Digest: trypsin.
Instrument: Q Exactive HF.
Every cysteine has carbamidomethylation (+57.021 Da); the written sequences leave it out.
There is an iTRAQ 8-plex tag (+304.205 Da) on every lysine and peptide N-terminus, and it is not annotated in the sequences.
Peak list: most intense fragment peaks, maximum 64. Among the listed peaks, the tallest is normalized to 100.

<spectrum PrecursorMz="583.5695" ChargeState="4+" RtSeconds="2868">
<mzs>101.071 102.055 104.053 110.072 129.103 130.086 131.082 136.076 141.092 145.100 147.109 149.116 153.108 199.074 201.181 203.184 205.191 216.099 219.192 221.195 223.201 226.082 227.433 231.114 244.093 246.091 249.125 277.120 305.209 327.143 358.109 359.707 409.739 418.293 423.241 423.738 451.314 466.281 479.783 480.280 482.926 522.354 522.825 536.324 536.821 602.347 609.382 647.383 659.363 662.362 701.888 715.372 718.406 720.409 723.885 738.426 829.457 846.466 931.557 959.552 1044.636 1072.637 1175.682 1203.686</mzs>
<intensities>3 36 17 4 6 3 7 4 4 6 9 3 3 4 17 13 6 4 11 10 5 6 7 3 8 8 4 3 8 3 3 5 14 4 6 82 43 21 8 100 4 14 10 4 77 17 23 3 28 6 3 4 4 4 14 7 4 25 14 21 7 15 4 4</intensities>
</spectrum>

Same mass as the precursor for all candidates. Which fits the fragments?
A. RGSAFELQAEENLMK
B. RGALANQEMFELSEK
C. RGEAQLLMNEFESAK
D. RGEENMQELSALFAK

C: RGEAQLLMNEFESAK.

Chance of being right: 99%
Annotation: imm. Q = 101.071, imm. E = 102.055, imm. M = 104.053, int. NE-CO = 216.099, int. NE-H2O = 226.082, int. NE = 244.093, int. MN = 246.091, cleaved tag = 305.209, b4++ = 359.707, b5++ = 423.738, y1 = 451.314, b6++ = 480.280, y2 = 522.354, b7++ = 536.821, b8++ = 602.347, y3 = 609.382, b3 = 647.383, b9++ = 659.363, b10-NH3++ = 715.372, b4 = 718.406, y4-H2O = 720.409, b10++ = 723.885, y4 = 738.426, b5 = 846.466, a6 = 931.557, b6 = 959.552, a7 = 1044.636, b7 = 1072.637, a8 = 1175.682, b8 = 1203.686